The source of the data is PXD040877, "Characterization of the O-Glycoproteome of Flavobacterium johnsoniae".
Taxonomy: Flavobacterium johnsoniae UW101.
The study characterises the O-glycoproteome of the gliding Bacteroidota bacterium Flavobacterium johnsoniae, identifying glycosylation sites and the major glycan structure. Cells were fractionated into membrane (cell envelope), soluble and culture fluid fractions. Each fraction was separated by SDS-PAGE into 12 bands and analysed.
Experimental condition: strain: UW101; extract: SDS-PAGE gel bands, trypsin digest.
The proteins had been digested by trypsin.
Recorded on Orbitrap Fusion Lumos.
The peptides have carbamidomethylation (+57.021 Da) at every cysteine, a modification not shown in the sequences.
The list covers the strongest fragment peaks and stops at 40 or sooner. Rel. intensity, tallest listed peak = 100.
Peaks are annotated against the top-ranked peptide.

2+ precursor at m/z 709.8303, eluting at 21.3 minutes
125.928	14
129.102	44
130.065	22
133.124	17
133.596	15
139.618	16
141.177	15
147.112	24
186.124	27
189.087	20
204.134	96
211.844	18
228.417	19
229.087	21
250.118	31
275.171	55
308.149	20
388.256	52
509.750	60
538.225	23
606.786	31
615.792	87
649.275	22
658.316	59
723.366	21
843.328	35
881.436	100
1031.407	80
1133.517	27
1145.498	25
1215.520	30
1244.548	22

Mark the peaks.
- y1 +K, 147.112
- y2 +G, 204.134
- y3 +A, 275.171
- y4 +I, 388.256
- y7 +GYD, 723.366
- y9 +GT, 881.436
- y10++ +H, 509.750
- y11 +D, 1133.517
- y12++ +P, 615.792
- b2 +TS, 189.087
- b5 +PDH, 538.225
- b10, 1031.407
- b12 +IA, 1215.520
- y1-H2O, 129.102
- y2-H2O, 186.124
- y12-H2O++, 606.786

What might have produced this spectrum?
TSPDHGTGYDIAGK, very high

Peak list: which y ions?
y1, y2, y3, y4, y7, y9, y10, y11 and y12.

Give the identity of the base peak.
m/z 881.436, ion y9, the last 9 residues (GTGYDIAGK), charge 1+.